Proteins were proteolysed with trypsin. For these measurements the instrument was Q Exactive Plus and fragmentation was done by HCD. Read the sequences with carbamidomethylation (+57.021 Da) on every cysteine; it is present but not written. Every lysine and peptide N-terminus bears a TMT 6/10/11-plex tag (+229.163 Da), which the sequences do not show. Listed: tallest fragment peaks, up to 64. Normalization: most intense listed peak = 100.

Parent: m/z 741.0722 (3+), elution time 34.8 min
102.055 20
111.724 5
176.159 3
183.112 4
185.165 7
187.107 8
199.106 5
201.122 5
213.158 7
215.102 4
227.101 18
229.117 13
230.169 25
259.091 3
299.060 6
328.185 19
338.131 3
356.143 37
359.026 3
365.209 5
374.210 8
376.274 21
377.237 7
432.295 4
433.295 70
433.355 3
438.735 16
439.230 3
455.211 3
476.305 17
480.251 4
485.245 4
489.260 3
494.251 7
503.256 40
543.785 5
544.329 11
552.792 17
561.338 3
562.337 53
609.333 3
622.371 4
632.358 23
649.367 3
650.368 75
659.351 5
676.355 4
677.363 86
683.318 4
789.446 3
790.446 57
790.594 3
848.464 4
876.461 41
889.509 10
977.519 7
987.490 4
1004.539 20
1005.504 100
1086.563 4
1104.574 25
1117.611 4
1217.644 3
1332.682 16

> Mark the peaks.
376.274: y1 +K | 433.295: y2 +G | 562.337: y3 +E | 677.363: y4 +D | 790.446: y5 +I | 889.509: y6 +V | 1004.539: y7 +D | 377.237: b1 +F | 476.305: b2 +V | 650.368: b4 +SS | 876.461: b6 +PE | 1005.504: b7 +E | 1104.574: b8 +V | 1217.644: b9 +L | 1332.682: b10 +D | 544.329: y3-H2O | 659.351: y4-H2O | 632.358: b4-H2O | 987.490: b7-H2O | 1086.563: b8-H2O | 622.371: a4 | 848.464: a6 | 185.165: internal VL-CO | 187.107: internal VS | 199.106: internal PE-CO | 201.122: internal EV-CO | 213.158: internal VL | 215.102: internal DV | 227.101: internal PE | 229.117: internal EV | 259.091: internal EE | 328.185: internal VLD | 338.131: internal PEE-H2O | 356.143: internal PEE | 455.211: internal PEEV | 683.318: internal PEEVLD | 102.055: immonium E | 230.169: tag ion

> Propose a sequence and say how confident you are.
FVSSPEEVLDVIDEGK - very high

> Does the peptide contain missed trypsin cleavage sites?
No.

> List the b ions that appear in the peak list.
b1, b2, b4, b6, b7, b8, b9 and b10.